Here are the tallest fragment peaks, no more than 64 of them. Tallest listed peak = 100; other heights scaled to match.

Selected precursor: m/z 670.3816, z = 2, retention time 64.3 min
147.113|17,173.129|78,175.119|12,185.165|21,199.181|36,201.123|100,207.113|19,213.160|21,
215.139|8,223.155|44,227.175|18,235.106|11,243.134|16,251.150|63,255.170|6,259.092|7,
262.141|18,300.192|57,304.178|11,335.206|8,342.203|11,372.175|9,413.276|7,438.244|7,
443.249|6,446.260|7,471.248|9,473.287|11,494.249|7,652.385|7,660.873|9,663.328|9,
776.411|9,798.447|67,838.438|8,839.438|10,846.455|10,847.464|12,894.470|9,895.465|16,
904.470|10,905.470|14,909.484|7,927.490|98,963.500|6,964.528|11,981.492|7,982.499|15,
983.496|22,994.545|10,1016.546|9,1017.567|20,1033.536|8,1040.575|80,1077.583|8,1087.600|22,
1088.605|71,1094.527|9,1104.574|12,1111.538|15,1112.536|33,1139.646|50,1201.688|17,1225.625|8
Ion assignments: 175.12 is y1, 473.29 is y4, 335.21 is y6++, 798.45 is y7, 927.49 is y8, 1040.58 is y9, 1139.65 is y10, 201.12 is b2, 300.19 is b3, 413.28 is b4, 909.48 is y8-H2O, 173.13 is a2, 185.17 is internal VL-CO, 213.16 is internal VL, 215.14 is internal LE-CO, 243.13 is internal LE, 259.09 is internal EE, 342.20 is internal VLE, 372.18 is internal LEE, 471.25 is internal VLEE
Match: TVVLEEPVGQLR
Estimated confidence: 99%
Mods: none
Elemental formula: C59H102N16O19
Monoisotopic mass: 1338.7507 Da
Bonds covered: 7 of 11
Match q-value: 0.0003
Neutral mass: 1338.749 Da
Residues the ladder does not order: T1-V2, P7-V8, G9-L11

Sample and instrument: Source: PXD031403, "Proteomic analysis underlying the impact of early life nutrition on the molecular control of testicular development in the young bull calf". Sample organism: Bos taurus. Experimental condition: material: testes parenchyma. Proteins were digested with trypsin. For these measurements the instrument was Q Exactive and fragmentation was done by HCD.